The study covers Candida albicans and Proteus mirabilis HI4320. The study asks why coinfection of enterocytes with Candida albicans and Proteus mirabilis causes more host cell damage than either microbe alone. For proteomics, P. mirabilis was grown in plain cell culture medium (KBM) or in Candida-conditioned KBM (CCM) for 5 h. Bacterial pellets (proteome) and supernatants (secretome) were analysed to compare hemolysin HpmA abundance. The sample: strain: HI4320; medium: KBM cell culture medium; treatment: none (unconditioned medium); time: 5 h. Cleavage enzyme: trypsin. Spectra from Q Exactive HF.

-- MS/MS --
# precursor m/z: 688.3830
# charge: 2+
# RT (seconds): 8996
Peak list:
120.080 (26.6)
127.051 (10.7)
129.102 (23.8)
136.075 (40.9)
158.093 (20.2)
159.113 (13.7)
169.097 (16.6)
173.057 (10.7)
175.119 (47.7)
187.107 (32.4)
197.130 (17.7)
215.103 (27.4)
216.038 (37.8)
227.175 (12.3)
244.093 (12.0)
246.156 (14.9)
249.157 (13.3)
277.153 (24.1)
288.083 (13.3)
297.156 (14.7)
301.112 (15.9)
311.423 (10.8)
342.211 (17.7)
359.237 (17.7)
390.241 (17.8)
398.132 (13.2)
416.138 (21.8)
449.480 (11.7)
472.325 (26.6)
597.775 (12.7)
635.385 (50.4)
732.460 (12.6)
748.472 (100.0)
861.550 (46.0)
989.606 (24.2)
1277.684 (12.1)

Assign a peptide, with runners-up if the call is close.
- VDGDQILYIIAR, 0.99

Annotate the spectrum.
136.08  Imm-Y
158.09  y1-NH3
173.06  DG internal
175.12  y1
187.11  a2
215.10  b2
227.18  IL internal
244.09  DQ internal
246.16  y2
249.16  LY-CO internal
277.15  LY internal
288.08  DGD internal
301.11  GDQ internal
342.21  y3-NH3
359.24  y3
390.24  ILY internal
416.14  DGDQ internal
472.33  y4
635.39  y5
748.47  y6
861.55  y7
989.61  y8

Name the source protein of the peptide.
Phosphoglucosamine mutase (glmM, B4F2B5, Proteus mirabilis), residues 257 to 268.

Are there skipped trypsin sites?
It has none.

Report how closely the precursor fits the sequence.
The m/z should be 688.3826 in theory, so the error is +0.5 ppm.